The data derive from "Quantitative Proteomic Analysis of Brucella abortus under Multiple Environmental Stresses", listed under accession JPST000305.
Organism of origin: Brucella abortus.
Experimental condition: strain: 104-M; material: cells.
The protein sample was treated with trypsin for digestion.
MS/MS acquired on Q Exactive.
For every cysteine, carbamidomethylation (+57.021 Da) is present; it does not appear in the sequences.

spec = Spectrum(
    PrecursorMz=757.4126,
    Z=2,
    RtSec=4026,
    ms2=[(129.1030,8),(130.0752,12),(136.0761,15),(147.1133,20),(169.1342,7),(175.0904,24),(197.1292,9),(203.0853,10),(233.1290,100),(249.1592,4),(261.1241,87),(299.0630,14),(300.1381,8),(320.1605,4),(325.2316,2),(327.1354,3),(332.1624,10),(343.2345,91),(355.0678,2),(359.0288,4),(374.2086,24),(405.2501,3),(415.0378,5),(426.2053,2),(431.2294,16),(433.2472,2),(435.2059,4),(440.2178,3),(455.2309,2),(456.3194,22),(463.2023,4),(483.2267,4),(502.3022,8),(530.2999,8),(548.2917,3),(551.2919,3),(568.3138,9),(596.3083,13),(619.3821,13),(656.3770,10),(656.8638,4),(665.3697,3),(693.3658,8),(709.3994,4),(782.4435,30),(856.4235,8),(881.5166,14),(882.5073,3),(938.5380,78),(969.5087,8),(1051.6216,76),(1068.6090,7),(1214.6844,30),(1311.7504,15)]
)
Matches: {"MAPYLGVYYLPVK": "99%"}
Elemental formula: C75H112N14O17S
Monoisotopic mass: 1512.8051 Da
Precursor mass error: +3.7 ppm
Explained intensity: 86%
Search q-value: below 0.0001
Organism: Brucella abortus
Order not fixed by the main ion series: M1-A2, P11-V12
Explained peaks:
y1-H2O	129.10
imm Y	136.08
y1	147.11
PV-CO internal	169.13
a2	175.09
PV internal	197.13
b2	203.09
PY-CO internal	233.13
PY internal	261.12
b3	300.14
GVY internal	320.16
YY internal	327.14
APY internal	332.16
y3	343.23
PYL internal	374.21
VYY internal	426.21
PYLG internal	431.23
YLGV internal	433.25
a4	435.21
YYL internal	440.22
y4	456.32
b4	463.20
GVYY internal	483.23
PYLGV internal	530.30
y5	619.38
y11^2+	656.38
PYLGVY internal	693.37
y6	782.44
y7	881.52
y8	938.54
y9	1051.62
y10	1214.68
y11	1311.75